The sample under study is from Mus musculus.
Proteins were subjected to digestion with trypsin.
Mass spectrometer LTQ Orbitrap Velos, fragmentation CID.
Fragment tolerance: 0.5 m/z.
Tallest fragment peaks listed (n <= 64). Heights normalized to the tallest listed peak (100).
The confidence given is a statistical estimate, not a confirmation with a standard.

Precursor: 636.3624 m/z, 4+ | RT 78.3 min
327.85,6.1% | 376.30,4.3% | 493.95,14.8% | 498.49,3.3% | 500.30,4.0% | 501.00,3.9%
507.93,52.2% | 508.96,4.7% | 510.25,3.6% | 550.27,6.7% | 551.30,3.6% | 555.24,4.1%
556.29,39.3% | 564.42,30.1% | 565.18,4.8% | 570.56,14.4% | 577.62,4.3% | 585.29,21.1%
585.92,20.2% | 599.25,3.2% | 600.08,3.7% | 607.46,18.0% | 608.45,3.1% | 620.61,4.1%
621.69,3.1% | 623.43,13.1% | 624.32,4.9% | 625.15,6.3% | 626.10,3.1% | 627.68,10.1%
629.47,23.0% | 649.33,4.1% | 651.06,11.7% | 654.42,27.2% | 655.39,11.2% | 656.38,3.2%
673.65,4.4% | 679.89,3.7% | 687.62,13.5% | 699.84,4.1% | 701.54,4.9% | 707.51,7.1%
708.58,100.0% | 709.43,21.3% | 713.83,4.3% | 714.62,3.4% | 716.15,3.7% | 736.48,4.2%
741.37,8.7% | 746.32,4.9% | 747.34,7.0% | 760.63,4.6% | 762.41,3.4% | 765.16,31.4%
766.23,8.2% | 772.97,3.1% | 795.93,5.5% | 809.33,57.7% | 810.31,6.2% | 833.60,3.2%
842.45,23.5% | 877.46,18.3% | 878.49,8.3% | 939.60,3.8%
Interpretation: (tmt)-SANFLDHLFVGIPRPSGEK(tmt), 99%
Theoretical neutral mass: 2541.4109 Da; Error: +3.8 ppm; Bond coverage: 7 of 18; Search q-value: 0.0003; Taxon: Mus musculus; Order not fixed by the main ion series: S1-L5, F9-V10, G11-R14, P15-E18
Fragment ions:
327.85,6.1% ? | 376.30,4.3% y1 | 493.95,14.8% ? | 498.49,3.3% ? | 500.30,4.0% ? | 501.00,3.9% ?
507.93,52.2% b7^2 | 508.96,4.7% ? | 510.25,3.6% ? | 550.27,6.7% ? | 551.30,3.6% ? | 555.24,4.1% ?
556.29,39.3% y13^3 | 564.42,30.1% b8^2 | 565.18,4.8% ? | 570.56,14.4% ? | 577.62,4.3% ? | 585.29,21.1% y9^2
585.92,20.2% ? | 599.25,3.2% ? | 600.08,3.7% ? | 607.46,18.0% ? | 608.45,3.1% ? | 620.61,4.1% ?
621.69,3.1% ? | 623.43,13.1% ? | 624.32,4.9% ? | 625.15,6.3% ? | 626.10,3.1% ? | 627.68,10.1% ?
629.47,23.0% ? | 649.33,4.1% ? | 651.06,11.7% ? | 654.42,27.2% ? | 655.39,11.2% ? | 656.38,3.2% ?
673.65,4.4% ? | 679.89,3.7% ? | 687.62,13.5% b10^2 | 699.84,4.1% ? | 701.54,4.9% ? | 707.51,7.1% ?
708.58,100.0% y11^2 | 709.43,21.3% ? | 713.83,4.3% ? | 714.62,3.4% ? | 716.15,3.7% ? | 736.48,4.2% ?
741.37,8.7% ? | 746.32,4.9% y5 | 747.34,7.0% ? | 760.63,4.6% ? | 762.41,3.4% b5 | 765.16,31.4% y12^2
766.23,8.2% ? | 772.97,3.1% ? | 795.93,5.5% ? | 809.33,57.7% ? | 810.31,6.2% ? | 833.60,3.2% y13^2
842.45,23.5% ? | 877.46,18.3% b6 | 878.49,8.3% b6 13C | 939.60,3.8% ?